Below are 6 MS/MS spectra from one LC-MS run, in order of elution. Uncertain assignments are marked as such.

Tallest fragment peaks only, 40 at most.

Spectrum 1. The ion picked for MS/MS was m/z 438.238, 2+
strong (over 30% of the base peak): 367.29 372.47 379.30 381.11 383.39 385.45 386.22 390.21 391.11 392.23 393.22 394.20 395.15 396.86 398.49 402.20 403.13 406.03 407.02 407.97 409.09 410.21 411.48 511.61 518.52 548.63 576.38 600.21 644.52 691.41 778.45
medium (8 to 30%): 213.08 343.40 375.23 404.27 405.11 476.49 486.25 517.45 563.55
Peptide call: unassigned

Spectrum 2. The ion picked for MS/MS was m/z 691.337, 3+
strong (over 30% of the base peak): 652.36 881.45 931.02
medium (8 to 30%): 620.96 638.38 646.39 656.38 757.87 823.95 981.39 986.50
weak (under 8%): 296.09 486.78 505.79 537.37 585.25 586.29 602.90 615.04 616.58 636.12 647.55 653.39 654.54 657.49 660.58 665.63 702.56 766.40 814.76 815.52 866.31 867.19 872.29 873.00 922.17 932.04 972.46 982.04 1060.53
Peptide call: no confident match

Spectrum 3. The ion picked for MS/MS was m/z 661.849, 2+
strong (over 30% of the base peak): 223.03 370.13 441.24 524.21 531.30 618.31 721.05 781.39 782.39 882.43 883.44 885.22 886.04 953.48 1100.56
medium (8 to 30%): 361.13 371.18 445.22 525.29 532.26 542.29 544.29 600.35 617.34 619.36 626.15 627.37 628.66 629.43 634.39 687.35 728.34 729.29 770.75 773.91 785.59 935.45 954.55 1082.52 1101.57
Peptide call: no peptide assigned

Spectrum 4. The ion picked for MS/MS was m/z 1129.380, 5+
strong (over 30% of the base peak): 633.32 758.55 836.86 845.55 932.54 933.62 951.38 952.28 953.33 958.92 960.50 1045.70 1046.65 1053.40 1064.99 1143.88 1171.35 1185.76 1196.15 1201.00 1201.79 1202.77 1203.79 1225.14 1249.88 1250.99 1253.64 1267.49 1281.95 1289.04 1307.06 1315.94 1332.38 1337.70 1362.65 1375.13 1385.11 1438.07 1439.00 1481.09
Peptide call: unidentified

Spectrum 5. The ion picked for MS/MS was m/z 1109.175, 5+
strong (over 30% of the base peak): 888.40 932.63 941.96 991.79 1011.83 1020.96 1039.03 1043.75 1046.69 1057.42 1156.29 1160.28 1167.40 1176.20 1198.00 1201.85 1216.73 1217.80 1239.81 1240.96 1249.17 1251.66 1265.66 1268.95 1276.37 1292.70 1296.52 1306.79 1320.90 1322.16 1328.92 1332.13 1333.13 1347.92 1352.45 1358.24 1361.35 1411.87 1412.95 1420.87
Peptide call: none found

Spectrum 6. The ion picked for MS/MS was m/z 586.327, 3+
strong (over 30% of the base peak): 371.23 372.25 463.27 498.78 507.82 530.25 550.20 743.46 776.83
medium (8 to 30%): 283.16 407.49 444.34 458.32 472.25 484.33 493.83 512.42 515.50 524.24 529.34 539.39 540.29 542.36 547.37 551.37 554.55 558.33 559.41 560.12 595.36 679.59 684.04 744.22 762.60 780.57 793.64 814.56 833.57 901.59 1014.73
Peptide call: not identified

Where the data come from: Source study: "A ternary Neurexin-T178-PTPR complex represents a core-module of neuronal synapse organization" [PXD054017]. Species in the dataset: Mus musculus and Rattus norvegicus. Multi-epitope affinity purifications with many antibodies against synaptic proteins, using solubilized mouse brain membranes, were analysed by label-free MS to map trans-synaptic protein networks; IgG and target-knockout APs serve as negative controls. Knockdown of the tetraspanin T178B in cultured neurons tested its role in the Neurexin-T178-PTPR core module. Recorded for this sample: material: brain membrane fraction; treatment: affinity purification with anti-NRX1-3; method: Orbitrap Elite, CID top10. Digestion: trypsin. The technique used to fragment the peptides was CID. Fragment tolerance: 0.5 m/z.